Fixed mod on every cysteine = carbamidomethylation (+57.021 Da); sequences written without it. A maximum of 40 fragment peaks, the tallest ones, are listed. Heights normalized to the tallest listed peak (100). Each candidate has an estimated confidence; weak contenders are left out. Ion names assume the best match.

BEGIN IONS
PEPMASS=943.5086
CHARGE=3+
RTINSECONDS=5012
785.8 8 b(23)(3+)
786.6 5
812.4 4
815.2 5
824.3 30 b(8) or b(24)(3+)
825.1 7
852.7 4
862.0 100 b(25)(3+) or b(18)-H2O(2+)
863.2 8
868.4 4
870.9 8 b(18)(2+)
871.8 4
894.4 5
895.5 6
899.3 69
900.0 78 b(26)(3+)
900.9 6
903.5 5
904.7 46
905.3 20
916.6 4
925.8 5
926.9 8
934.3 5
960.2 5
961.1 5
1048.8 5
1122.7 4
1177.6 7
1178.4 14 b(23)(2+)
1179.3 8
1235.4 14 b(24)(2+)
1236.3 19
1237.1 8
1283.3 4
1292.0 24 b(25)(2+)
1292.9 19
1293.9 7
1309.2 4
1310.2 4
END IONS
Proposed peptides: {"ELAAKPDVDGFLVGGASLKPEFIDIIN": "70%", "anything else": "30%"}

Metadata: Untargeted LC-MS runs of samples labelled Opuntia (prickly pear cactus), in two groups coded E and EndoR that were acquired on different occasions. Proteins were proteolysed with trypsin. Peptides were fragmented with CID. Fragments were measured at unit resolution, so match them within 0.5 m/z.